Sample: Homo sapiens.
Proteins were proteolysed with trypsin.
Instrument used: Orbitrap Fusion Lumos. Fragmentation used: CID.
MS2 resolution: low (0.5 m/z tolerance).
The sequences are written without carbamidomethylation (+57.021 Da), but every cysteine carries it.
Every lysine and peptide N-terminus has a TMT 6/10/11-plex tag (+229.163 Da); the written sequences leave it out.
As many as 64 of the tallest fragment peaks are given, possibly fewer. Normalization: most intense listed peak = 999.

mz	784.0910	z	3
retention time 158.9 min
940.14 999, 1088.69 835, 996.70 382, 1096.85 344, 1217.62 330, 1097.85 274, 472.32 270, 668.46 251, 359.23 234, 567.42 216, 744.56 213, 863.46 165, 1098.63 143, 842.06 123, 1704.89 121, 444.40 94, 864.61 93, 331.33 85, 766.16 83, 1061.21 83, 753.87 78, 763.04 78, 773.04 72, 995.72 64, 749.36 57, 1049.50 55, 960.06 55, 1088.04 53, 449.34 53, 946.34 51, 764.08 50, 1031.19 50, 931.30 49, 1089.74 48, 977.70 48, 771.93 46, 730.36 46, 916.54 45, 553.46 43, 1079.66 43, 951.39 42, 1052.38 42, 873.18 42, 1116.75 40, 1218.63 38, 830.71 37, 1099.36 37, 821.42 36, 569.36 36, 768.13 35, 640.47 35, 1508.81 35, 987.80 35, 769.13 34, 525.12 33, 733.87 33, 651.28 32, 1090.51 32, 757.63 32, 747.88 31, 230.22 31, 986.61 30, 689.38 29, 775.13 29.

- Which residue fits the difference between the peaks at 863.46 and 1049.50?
  Observed difference: 186.04. Matching residue: tryptophan (W). Residue mass: 186.08.

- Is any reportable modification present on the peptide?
  None to report.

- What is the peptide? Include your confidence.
    EIPVPVLRPAWPCSSAADR (99%)

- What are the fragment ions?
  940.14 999 y17(2+), 1088.69 835 b18(2+), 996.70 382 y18(2+), 1096.85 344 ?, 1217.62 330 y11, 1097.85 274 ?, 472.32 270 b2, 668.46 251 b4, 359.23 234 b1, 567.42 216 b8(2+), 744.56 213 b11(2+), 863.46 165 y8, 1098.63 143 ?, 842.06 123 y15(2+), 1704.89 121 ?, 444.40 94 a2, 864.61 93 ?, 331.33 85 a1, 766.16 83 y7, 1061.21 83 ?, 753.87 78 ?, 763.04 78 ?, 773.04 72 ?, 995.72 64 b16(2+), 749.36 57 y7-NH3, 1049.50 55 y9, 960.06 55 b15(2+), 1088.04 53 ?, 449.34 53 ?, 946.34 51 ?, 764.08 50 ?, 1031.19 50 b17(2+), 931.30 49 ?, 1089.74 48 ?, 977.70 48 b7, 771.93 46 ?, 730.36 46 ?, 916.54 45 b14(2+), 553.46 43 ?, 1079.66 43 b18-H2O(2+), 951.39 42 ?, 1052.38 42 ?, 873.18 42 b13(2+), 1116.75 40 b8-NH3, 1218.63 38 y11 isotope, 830.71 37 ?, 1099.36 37 ?, 821.42 36 ?, 569.36 36 b3, 768.13 35 ?, 640.47 35 a4, 1508.81 35 ?, 987.80 35 ?, 769.13 34 ?, 525.12 33 ?, 733.87 33 ?, 651.28 32 ?, 1090.51 32 ?, 757.63 32 ?, 747.88 31 ?, 230.22 31 ?, 986.61 30 b16-H2O(2+), 689.38 29 ?, 775.13 29 ?.

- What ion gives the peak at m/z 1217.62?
  Assignment for m/z 1217.62: y11, i.e. the last 11 residues (PAWPCSSAADR), charge 1+.

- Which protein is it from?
  Protein KRBA1 (KRBA1, A5PL33), residues 509 to 527.

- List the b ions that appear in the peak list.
  b1, b2, b3, b4, b7, b8, b11, b13, b14, b15, b16, b17 and b18.